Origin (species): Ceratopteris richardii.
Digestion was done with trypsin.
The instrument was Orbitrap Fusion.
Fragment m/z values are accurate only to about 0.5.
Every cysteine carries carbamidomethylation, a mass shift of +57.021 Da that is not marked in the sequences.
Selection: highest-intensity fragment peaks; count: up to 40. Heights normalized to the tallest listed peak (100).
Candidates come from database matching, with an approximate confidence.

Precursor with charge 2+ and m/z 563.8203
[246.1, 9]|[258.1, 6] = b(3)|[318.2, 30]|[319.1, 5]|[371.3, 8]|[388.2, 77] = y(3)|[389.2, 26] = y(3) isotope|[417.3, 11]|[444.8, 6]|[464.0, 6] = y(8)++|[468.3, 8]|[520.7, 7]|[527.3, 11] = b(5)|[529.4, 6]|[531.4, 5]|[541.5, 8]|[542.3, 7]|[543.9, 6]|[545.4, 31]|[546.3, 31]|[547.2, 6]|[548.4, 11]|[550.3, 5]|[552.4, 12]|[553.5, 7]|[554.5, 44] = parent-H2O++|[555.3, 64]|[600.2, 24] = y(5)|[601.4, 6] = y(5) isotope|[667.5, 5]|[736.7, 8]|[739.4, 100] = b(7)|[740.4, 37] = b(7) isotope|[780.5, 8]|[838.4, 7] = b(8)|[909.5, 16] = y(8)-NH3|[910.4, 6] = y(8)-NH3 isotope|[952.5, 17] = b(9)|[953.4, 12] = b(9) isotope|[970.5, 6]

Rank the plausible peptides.
SLGLRPDVNR - near certain